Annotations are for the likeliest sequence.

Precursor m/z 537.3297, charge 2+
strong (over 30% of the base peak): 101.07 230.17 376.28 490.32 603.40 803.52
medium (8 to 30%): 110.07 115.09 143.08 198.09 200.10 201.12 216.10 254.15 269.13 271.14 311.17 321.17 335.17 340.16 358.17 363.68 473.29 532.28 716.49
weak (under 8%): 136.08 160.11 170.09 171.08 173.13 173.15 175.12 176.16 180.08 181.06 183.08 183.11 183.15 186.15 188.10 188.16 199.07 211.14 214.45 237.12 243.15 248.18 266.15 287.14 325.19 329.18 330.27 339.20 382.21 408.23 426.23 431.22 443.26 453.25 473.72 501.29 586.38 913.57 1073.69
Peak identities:
376.28  y1 +K(tmt)
490.32  y2 +N
603.40  y3 +L
716.49  y4 +L
803.52  y5 +S
143.08  b2 +AA
271.14  b3 +Q
358.17  b4 +S
473.29  y2-NH3
586.38  y3-NH3
913.57  y6-H2O
340.16  b4-H2O
453.25  b5-H2O
115.09  a2
243.15  a3
173.13  internal SL-CO
183.11  internal SL-H2O
188.10  internal QS-CO
198.09  internal QS-H2O
200.10  internal AQ
201.12  internal SL
216.10  internal QS
269.13  internal AQS-H2O
287.14  internal AQS
311.17  internal QSL-H2O
329.18  internal QSL
101.07  imm Q
230.17  tag ion
Sequence: AAQSLLNK(tmt)
Confidence: almost certain
Other possibilities: n/a
Mods: a TMT 6/10/11-plex tag on K8
Intensity explained: 73%
Backbone bonds with an ion: 6 of 7
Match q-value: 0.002
Order not fixed by the main ion series: none

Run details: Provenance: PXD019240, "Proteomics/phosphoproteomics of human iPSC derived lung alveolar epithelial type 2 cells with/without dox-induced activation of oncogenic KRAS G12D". This one is from Homo sapiens. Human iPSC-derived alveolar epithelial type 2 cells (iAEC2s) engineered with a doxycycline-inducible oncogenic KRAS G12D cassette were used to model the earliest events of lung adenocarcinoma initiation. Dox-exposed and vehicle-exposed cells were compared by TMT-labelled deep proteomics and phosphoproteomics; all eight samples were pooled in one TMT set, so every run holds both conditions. The sample: strain: iPSC line with NKX2-1 GFP and SFTPC tdTomato reporters; material: iPSC-derived alveolar epithelial type 2 cells; genotype: doxycycline-inducible KRAS G12D in AAVS1; extract: whole proteome; tmt mix: doxycycline vs vehicle. The peptides come from proteins digested with trypsin. The experiment used Q Exactive HF-X as its mass spectrometer. The peak lists were processed by MaxQuant, which moves fragments of known charge to their 1+ m/z.